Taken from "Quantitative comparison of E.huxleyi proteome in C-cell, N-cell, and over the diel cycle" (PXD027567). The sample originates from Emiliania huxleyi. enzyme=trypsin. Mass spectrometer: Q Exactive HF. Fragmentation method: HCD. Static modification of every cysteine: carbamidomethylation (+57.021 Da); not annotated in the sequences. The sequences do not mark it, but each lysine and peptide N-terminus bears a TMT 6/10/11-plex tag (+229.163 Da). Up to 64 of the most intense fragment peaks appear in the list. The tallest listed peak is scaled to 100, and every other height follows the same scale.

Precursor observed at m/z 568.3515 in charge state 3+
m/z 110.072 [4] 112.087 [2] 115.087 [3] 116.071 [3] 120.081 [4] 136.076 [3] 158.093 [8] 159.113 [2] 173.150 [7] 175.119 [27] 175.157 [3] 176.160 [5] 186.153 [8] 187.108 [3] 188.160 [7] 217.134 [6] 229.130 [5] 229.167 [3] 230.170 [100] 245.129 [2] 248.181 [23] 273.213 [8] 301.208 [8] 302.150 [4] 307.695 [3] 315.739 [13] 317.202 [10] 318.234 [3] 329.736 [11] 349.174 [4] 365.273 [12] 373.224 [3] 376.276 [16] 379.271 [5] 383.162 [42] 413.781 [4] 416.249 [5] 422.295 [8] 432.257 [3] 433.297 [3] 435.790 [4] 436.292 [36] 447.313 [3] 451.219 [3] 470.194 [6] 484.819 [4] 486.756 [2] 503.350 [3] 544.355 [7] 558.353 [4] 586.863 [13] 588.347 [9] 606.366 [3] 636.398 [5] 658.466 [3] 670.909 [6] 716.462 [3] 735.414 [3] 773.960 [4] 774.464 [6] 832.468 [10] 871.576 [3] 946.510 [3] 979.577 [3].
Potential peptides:
* AKVNPFGVSVAR 0.99
Modified residues: only the fixed ones | Chemical formula: C72[13C]8H133N19[15N]2O19 | Calculated monoisotopic mass: 1702.0296 Da | Error: +1.8 ppm | Intensity explained: 53% | Neutral mass: 1702.033 Da
Explained peaks:
m/z 175.119: y1+
m/z 432.257: y4+
m/z 588.347: y6+
m/z 735.414: y7+
m/z 832.468: y8+
m/z 946.510: y9+
m/z 301.208: b1+
m/z 658.466: b2+
m/z 329.736: b2++
m/z 379.271: b3++
m/z 871.576: b4+
m/z 436.292: b4++
m/z 484.819: b5++
m/z 558.353: b6++
m/z 586.863: b7++
m/z 636.398: b8++
m/z 158.093: y1-NH3+
m/z 229.130: y2-NH3+
m/z 670.909: b9-H2O++
m/z 273.213: a1+
m/z 302.150: PFG internal
m/z 112.087: immonium R-NH3
m/z 120.081: immonium F
m/z 230.170: whole tag